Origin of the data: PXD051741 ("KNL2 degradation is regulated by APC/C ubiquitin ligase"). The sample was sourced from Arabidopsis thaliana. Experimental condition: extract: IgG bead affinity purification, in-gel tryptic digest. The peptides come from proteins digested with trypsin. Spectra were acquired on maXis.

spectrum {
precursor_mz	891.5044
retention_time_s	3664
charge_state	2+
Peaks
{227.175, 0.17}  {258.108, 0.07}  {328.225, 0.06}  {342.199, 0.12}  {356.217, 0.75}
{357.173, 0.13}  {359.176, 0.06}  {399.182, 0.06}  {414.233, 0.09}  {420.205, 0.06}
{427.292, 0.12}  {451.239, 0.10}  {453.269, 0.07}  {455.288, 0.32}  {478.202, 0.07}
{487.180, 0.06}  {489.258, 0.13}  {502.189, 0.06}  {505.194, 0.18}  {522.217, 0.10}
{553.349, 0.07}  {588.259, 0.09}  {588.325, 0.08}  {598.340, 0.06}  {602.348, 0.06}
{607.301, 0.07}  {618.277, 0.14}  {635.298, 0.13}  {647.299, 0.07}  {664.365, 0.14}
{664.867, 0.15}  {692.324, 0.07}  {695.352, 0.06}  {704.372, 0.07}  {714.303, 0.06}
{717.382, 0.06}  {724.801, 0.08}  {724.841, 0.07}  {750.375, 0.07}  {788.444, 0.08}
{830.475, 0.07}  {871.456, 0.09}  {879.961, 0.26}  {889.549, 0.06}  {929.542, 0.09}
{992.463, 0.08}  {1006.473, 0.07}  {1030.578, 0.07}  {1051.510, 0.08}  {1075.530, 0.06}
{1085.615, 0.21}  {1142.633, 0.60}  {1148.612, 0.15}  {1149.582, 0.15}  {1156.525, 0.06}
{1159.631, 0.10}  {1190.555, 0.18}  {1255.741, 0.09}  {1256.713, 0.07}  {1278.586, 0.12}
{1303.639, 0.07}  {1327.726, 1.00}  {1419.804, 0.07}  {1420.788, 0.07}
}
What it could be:
1) LLEVPAETVIQATELR (confidence 99%)
PTMs: none | Calculated mass: 1780.9935 Da | Error: +0.4 ppm | Intensity explained: 38% | Bond coverage: 8 of 15 | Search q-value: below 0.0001 | Neutral mass: 1780.994 Da | Residues whose order the peaks leave open: P5-A6, Q11-R16
Peak identities: 717.382 is y6; 830.475 is y7; 929.542 is y8; 1030.578 is y9; 1159.631 is y10; 1327.726 is y12; 664.365 is y12^2; 227.175 is b2; 356.217 is b3; 455.288 is b4; 328.225 is a3; 427.292 is a4; 414.233 is internal IQAT; 664.867 is y12^2 isotope